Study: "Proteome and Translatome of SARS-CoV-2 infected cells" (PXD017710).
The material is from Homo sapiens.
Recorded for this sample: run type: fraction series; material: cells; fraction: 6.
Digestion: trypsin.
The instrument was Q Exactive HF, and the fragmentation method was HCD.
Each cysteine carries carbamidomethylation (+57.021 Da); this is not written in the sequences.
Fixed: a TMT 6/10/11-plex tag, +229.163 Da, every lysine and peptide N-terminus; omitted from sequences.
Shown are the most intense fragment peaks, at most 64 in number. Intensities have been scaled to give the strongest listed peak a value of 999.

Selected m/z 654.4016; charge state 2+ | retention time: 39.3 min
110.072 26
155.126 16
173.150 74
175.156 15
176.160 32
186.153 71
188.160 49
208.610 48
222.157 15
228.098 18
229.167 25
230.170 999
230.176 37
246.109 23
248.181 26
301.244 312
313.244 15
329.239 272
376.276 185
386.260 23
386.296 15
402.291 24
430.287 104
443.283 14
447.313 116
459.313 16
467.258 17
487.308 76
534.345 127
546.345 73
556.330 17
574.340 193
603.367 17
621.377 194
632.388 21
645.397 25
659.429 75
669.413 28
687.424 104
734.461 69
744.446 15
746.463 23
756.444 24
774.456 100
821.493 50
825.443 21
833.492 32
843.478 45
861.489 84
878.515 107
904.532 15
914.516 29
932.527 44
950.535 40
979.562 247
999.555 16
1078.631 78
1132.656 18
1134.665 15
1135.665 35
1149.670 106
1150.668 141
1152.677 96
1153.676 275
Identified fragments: {"y1 +K": 376.28, "y2 +A": 447.31, "y3 +S": 534.35, "y4 +S": 621.38, "y5 +L": 734.46, "y6 +S": 821.49, "y7 +G": 878.52, "y8 +T": 979.56, "b1 +V": 329.24, "b2 +T": 430.29, "b3 +G": 487.31, "b4 +S": 574.34, "b5 +L": 687.42, "b6 +S": 774.46, "b7 +S": 861.49, "b8 +A": 932.53, "y4-H2O": 603.37, "b4-H2O": 556.33, "b5-H2O": 669.41, "b6-H2O": 756.44, "b7-H2O": 843.48, "b8-H2O": 914.52, "a1": 301.24, "a2": 402.29, "a3": 459.31, "a4": 546.35, "a5": 659.43, "a6": 746.46, "a7": 833.49, "a8": 904.53, "p-H2O²⁺": 645.40, "TGS-H2O internal": 228.10, "TGS internal": 246.11, "tag ion": 230.17}
Putative IDs:
- VTGSLSSAK: firm
Mods: only the fixed ones; Elemental formula: C51[13C]8H104N12[15N]2O18; Bond coverage: 8 of 8; Species: Homo sapiens; Observed mass: 1306.789 Da; Order not fixed by the main ion series: none